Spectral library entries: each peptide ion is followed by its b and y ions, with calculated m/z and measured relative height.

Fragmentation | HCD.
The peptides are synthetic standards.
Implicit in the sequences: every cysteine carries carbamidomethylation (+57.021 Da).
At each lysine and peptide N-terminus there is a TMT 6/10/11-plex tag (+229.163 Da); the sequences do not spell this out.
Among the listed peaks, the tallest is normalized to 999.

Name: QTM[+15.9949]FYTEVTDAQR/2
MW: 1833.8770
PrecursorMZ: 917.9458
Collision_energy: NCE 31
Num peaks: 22
175.119 240 y1
303.178 30 y2
358.229 400 b1
374.215 999 y3
459.276 180 b2
489.242 30 y4
590.289 80 y5
606.312 90 b3
689.358 220 y6
753.380 80 b4
818.400 110 y7
916.444 120 b5
919.448 140 y8
1017.491 30 b6
1082.511 270 y9
1146.534 130 b7
1229.580 140 y10
1245.602 70 b8
1461.677 290 b10
1477.663 120 y12
1532.714 20 b11
1660.773 40 b12

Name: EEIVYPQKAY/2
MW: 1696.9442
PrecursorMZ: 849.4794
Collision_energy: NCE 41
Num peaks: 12
359.213 280 b1
488.255 999 b2
601.339 739 b3
610.376 160 y3
700.408 569 b4
723.424 20 b8^2
738.435 50 y4
758.942 10 b9^2
863.471 210 b5
998.551 110 y6
1088.583 20 b7
1097.619 30 y7

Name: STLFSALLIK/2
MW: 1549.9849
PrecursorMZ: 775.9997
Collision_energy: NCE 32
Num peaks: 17
317.202 266 b1
376.276 999 y1
418.250 266 b2
489.360 400 y2
531.334 400 b3
602.444 333 y3
678.402 333 b4
715.528 200 y4
765.434 266 b5
786.565 133 y5
836.472 333 b6
873.597 466 y6
949.556 400 b7
1020.665 200 y7
1062.640 333 b8
1133.750 133 y8
1175.724 266 b9

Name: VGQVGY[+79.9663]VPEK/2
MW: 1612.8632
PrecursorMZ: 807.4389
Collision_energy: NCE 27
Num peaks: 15
329.239 729 b1
376.276 999 y1
386.260 230 b2
514.319 490 b3
602.371 949 y3
613.387 569 b4
670.409 110 b5
701.440 190 y4
913.438 170 b6
944.469 70 y5
1001.491 330 y6
1012.507 400 b7
1100.559 160 y7
1238.602 210 b9
1285.639 210 y9

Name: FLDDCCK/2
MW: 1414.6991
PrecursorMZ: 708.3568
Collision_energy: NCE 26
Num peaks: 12
376.276 130 y1
377.239 509 b1
490.323 300 b2
536.306 110 y2
605.350 929 b3
696.337 999 y3
720.377 939 b4
811.364 749 y4
880.407 60 b5
926.391 250 y5
1039.475 320 y6
1040.438 130 b6

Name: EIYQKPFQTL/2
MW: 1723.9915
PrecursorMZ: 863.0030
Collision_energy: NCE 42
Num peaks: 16
132.102 40 y1
233.150 20 y2
359.213 999 b1
361.208 20 y3
472.297 470 b2
560.842 240 b5^2
605.329 40 y5
609.368 20 b6^2
635.360 320 b3
682.903 50 b7^2
746.932 40 b8^2
763.419 290 b4
962.587 90 y6
1090.646 10 y7
1120.677 10 b5
1253.709 10 y8

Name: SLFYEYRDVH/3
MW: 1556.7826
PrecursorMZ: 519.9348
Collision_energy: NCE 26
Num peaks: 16
156.077 420 y1
255.145 360 y2
345.172 150 y5^2
409.693 20 y6^2
430.286 50 b2
491.225 30 y7^2
526.273 10 y4
577.355 170 b3
594.816 10 b7^2
652.330 999 b8^2
689.337 40 y5
701.864 340 b9^2
740.418 40 b4
818.379 40 y6
869.461 70 b5
981.442 20 y7